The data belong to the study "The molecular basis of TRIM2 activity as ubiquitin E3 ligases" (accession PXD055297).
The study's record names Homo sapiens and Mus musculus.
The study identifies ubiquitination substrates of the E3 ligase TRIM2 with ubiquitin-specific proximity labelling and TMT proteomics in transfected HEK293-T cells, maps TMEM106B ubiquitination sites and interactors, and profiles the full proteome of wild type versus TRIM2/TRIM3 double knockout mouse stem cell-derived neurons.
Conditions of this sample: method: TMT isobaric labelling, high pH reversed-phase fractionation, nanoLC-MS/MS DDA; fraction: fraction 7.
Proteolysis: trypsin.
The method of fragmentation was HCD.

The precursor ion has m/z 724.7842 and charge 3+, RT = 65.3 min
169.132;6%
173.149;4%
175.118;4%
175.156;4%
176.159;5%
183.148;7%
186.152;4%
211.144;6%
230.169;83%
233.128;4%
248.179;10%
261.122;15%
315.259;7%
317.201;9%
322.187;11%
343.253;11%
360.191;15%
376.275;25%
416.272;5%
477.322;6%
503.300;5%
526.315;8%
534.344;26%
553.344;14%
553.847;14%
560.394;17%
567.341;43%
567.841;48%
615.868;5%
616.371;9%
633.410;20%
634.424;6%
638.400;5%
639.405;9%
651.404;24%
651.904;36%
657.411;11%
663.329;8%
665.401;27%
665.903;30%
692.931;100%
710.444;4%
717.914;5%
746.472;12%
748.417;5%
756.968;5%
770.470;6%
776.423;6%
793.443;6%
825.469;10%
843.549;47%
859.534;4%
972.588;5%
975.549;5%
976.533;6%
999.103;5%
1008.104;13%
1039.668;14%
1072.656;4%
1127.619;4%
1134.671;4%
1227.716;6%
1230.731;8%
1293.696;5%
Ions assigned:
m/z 376.275: y1
m/z 477.322: y2
m/z 534.344: y3
m/z 633.410: y4
m/z 843.549: y6
m/z 1039.668: y8
m/z 317.201: b1
m/z 416.272: b2
m/z 503.300: b3
m/z 663.329: b4
m/z 776.423: b5
m/z 567.341: b6++
m/z 1230.731: b7
m/z 615.868: b7++
m/z 665.401: b8++
m/z 770.470: b10++
m/z 748.417: a5
m/z 230.169: tag ion
m/z 567.841: b6++ isotope
m/z 665.903: b8++ isotope
Interpretation: [TMT6plex]-SVSC[Carbamidomethyl]LK[TMT6plex]PVPIVGTK[TMT6plex] 0.99
Calculated mass: 2171.3320 Da
Explained intensity: 48%
Cleavages seen: 12 of 13
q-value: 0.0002
Species: Mus musculus
Neutral mass: 2171.331 Da
Order not shown by the fragments: P9-I10